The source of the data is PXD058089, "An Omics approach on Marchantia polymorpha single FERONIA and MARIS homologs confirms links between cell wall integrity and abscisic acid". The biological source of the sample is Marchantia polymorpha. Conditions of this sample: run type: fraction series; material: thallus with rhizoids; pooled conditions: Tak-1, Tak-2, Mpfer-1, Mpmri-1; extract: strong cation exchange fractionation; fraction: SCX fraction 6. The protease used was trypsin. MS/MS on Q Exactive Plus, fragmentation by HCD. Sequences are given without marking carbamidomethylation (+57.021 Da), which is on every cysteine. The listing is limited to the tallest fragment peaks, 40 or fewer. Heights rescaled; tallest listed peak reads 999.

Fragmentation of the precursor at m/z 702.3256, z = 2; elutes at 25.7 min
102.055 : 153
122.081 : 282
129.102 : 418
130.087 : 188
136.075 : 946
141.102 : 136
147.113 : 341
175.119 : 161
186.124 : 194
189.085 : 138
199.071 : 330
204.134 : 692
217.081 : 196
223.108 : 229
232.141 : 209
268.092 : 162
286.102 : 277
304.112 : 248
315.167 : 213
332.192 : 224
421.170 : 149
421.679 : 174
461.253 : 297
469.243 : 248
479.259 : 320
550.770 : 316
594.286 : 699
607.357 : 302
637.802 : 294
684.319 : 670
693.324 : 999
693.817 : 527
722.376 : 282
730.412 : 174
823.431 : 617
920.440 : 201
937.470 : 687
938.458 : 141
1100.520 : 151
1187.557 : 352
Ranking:
1. ESSYNTDKFQGK | 99%
Chemical formula: C60H90N16O23; Calculated mass: 1402.6365 Da; Share of listed intensity explained: 79%; Bonds covered: 11 of 11; Neutral mass: 1402.637 Da; Order not shown by the fragments: none
Assigned peaks: 147.113 [y1]; 204.134 [y2]; 332.192 [y3]; 479.259 [y4]; 607.357 [y5]; 722.376 [y6]; 823.431 [y7]; 937.470 [y8]; 469.243 [y8++]; 1100.520 [y9]; 550.770 [y9++]; 1187.557 [y10]; 594.286 [y10++]; 637.802 [y11++]; 217.081 [b2]; 304.112 [b3]; 129.102 [y1-H2O]; 130.087 [y1-NH3]; 186.124 [y2-H2O]; 315.167 [y3-NH3]; 920.440 [y8-NH3]; 199.071 [b2-H2O]; 286.102 [b3-H2O]; 102.055 [a1]; 189.085 [a2]; 693.324 [prec-H2O++]; 693.817 [prec-NH3++]; 136.075 [imm Y]